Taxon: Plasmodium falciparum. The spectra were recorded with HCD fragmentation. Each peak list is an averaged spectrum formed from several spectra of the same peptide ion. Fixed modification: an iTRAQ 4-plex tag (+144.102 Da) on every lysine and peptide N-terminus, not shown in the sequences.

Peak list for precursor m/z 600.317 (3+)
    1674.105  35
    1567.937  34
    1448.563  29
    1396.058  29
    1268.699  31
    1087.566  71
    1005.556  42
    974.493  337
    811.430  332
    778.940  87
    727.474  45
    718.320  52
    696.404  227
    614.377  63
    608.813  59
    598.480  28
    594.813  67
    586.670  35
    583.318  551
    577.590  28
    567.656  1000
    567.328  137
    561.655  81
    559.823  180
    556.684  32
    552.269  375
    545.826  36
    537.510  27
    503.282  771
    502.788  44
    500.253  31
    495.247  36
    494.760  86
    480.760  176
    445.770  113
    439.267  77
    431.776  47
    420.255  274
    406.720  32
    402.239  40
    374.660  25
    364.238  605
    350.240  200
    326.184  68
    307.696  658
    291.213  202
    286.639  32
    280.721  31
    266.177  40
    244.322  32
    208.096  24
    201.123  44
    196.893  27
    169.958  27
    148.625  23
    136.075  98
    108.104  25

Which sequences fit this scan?
KNT(ph)IYDIYEK
Confidence: 99%

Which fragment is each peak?
567.656 is prec-H3PO4+++ | 503.282 is b6-H3PO4++ | 307.696 is b3-H3PO4++ | 364.238 is b4-H3PO4++ | 583.318 is y3 | 552.269 is b6++ | 974.493 is y6 | 811.430 is y5 | 420.255 is y2 | 696.404 is y4 | 291.213 is y1 | 559.823 is b7-H3PO4++ | 445.770 is b5-H3PO4++ | 136.075 is imm Y | 494.760 is b5++ | 1087.566 is y7 | 614.377 is b3-H3PO4 | 608.813 is b7++ | 727.474 is b4-H3PO4 | 1005.556 is b6-H3PO4 | 402.239 is y2-H2O | 266.177 is b2++

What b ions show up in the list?
b2, b5, b6 and b7.

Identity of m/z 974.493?
The ion y6 gives the peak at m/z 974.493; it corresponds to the last 6 residues (YDIYEK), charge 1+.

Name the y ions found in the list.
y1, y2, y3, y4, y5, y6 and y7.